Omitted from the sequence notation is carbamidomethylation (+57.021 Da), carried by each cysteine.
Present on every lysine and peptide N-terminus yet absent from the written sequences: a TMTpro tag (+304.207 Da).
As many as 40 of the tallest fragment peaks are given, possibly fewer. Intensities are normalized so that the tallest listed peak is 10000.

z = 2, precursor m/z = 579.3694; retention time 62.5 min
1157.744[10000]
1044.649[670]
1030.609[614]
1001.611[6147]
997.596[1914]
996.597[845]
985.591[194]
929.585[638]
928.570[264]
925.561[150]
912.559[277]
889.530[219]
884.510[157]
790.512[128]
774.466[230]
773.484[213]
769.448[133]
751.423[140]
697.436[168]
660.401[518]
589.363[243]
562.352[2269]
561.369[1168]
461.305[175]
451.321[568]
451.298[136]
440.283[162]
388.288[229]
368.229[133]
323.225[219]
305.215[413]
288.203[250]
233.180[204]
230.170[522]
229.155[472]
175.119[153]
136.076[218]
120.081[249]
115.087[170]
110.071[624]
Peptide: GVAGALRPL
Reliability: 85%
Alternatives: something unlisted, 15%
Modifications: only the fixed ones
Error: -0.9 ppm
Intensity explained: 14%
Cleavages seen: 5 of 8
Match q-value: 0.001
Source protein: Cytochrome b-c1 complex subunit Rieske, mitochondrial (Uqcrfs1, P20788)
Location: 21-29
Order not fixed by the main ion series: G1-V2, A3-G4, P8-L9
Explained peaks:
a4 561.369
b7 929.585
b5 660.401
y2 229.155
intact tag 305.215
b7-NH3 912.559
b4 589.363
b6 773.484
b2 461.305
y7 697.436
y3-NH3 368.229

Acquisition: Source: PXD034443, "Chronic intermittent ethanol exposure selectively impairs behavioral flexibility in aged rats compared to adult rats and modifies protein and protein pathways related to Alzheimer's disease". The biological material was derived from Rattus norvegicus. The sample: material: hippocampus; time: young adult (8 weeks old at start); tmt mix: ethanol gavage and water gavage rats; fraction: 10. The peptides result from digestion with trypsin. Source instrument: Q Exactive HF.